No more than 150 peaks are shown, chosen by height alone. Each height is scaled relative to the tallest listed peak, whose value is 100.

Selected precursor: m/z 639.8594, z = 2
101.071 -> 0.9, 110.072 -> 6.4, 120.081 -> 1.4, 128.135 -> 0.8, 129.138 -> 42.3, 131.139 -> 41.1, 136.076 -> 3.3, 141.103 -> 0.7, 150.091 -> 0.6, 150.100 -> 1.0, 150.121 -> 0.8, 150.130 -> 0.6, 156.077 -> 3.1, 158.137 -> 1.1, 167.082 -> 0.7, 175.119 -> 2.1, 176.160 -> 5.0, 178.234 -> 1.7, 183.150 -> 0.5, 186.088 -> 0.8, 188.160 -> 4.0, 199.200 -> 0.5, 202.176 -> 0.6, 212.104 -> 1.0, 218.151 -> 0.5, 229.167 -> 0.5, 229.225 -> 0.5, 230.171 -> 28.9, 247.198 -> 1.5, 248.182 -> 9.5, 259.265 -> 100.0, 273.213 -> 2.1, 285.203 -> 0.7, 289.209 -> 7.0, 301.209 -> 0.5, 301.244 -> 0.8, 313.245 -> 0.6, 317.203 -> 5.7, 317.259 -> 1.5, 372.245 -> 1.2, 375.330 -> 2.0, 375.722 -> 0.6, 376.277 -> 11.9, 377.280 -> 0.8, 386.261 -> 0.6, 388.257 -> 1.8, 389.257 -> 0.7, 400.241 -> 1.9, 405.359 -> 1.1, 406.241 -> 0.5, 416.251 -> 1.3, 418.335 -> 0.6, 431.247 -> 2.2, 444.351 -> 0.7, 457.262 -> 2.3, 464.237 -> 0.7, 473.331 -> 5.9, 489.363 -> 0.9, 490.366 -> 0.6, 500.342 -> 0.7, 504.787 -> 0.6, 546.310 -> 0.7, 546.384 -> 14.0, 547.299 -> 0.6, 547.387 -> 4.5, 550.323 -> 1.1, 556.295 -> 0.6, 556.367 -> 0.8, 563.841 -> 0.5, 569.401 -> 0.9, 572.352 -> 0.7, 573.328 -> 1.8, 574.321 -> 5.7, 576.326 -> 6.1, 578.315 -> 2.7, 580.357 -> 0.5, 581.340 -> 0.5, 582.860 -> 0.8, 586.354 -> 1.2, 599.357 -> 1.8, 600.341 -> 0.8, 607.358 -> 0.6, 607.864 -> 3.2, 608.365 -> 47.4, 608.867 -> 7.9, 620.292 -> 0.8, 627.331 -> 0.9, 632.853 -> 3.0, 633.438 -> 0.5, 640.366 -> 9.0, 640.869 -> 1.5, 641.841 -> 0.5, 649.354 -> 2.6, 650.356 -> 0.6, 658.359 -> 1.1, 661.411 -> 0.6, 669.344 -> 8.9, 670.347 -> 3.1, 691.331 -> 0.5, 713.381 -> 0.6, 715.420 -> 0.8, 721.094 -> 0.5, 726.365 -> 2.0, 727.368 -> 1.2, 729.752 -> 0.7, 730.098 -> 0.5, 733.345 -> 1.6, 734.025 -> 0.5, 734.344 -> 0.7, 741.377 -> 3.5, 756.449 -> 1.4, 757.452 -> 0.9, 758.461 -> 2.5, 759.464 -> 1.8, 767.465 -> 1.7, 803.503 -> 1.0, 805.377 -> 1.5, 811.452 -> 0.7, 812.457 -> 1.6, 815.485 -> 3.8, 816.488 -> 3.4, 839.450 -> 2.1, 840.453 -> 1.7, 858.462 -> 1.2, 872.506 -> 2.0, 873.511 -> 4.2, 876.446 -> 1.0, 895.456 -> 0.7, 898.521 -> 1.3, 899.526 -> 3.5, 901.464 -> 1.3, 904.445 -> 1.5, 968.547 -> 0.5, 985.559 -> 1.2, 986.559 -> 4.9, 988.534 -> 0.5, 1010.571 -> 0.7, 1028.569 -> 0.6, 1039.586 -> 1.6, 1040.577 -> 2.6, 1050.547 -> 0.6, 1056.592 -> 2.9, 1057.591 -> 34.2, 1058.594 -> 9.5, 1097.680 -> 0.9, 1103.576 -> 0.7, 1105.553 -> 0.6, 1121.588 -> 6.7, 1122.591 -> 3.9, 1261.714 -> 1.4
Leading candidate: [TMT6plex]-SM[Oxidation]GPDGLK[TMT6plex], highly likely
Modified residues: a TMT 6/10/11-plex tag on the N-terminus, oxidation on M2 and a TMT 6/10/11-plex tag on K8
Elemental formula: C49[13C]8H97N11[15N]2O17S
Precursor error: -1.0 ppm
Explained intensity: 34%
Stretches of unproven order: none
Identified fragments: 128.135 is reporter ion, 129.138 is reporter ion, 131.139 is reporter ion, 230.171 is cleaved tag, 289.209 is a1, 317.203 is b1, 376.277 is y1, 377.280 is y1 M+1, 400.241 is b2-CH4SO, 457.262 is b3-CH4SO, 464.237 is b2, 489.363 is y2, 490.366 is y2 M+1, 546.384 is y3, 547.387 is y3 M+1, 607.864 is prec-CH4SO++, 661.411 is y4, 669.344 is b5-CH4SO, 670.347 is b5-CH4SO M+1, 726.365 is b6-CH4SO, 727.368 is b6-CH4SO M+1, 733.345 is b5, 734.344 is b5 M+1, 758.461 is y5, 759.464 is y5 M+1, 815.485 is y6, 816.488 is y6 M+1, 839.450 is b7-CH4SO, 840.453 is b7-CH4SO M+1, 898.521 is y7-CH4SO

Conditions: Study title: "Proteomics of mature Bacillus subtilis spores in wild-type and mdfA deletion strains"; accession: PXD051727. The biological source of the sample is Bacillus subtilis PY79. Sample details: strain: PY79; material: mature spores; extract: high pH reversed-phase peptide fraction; fraction: 4. Protein cleavage by trypsin. Measurements were performed with Orbitrap Fusion as the instrument.